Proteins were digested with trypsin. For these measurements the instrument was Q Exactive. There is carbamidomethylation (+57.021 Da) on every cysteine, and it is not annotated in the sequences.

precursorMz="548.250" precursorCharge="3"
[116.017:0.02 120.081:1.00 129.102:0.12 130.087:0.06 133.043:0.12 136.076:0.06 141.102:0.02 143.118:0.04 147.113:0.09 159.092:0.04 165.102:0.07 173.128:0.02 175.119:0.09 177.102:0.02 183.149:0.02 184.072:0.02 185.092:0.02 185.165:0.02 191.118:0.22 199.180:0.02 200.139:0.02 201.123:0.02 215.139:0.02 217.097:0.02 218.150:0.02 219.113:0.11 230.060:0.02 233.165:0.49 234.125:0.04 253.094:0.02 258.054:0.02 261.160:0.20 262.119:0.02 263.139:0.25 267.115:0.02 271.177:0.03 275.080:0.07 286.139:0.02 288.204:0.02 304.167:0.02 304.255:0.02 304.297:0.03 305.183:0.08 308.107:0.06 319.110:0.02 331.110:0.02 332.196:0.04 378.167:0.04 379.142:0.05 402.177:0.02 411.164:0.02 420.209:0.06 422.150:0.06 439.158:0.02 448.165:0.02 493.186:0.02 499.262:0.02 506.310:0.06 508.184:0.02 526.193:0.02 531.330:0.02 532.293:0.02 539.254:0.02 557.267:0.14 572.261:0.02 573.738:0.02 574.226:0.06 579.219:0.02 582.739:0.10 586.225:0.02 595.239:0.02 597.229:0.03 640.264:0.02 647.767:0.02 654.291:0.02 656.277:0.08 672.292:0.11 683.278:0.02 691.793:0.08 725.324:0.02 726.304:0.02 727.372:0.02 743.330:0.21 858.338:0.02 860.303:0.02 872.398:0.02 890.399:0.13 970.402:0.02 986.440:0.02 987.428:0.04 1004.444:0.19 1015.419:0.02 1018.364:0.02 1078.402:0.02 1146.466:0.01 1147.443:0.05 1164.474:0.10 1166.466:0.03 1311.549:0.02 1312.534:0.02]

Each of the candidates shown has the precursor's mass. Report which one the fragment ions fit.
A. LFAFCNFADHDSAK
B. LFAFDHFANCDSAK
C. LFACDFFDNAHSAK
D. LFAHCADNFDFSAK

Choice A (LFAFCNFADHDSAK).

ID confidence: very strong, 99%
Annotated peaks: 120.081: imm. F | 233.165: a2+ | 191.118: int FA-CO | 743.330: y7+ | 261.160: b2+ | 1004.444: y9+ | 557.267: y5+ | 890.399: y8+ | 133.043: imm. C(cam) | 129.102: y1-H2O+ | 219.113: int FA | 672.292: y6+ | 1164.474: y10+ | 582.739: y10++ | 147.113: y1+ | 656.277: y11++ | 691.793: y12++ | 305.183: y3+ | 275.080: int CN | 420.209: y4+ | 422.150: int FCN | 574.226: y10-NH3++ | 308.107: int FC | 130.087: y1-NH3+ | 379.142: int AFC | 1147.443: y10-NH3+ | 234.125: int NF-CO | 987.428: y9-NH3+ | 332.196: b3+ | 654.291: y6-H2O+ | 872.398: y8-H2O+ | 201.123: y2-NH3+ | 725.324: y7-H2O+ | 218.150: y2+ | 439.158: int ADHD | 262.119: int NF | 683.278: y12-NH3++ | 573.738: y10-H2O++ | 253.094: int DH | 986.440: y9-H2O+ | 493.186: int AFCN | 1311.549: y11+ | 200.139: y2-H2O+ | 647.767: y11-NH3++ | 411.164: int HDSA | 726.304: y7-NH3+ | 539.254: y5-H2O+ | 1146.466: y10-H2O+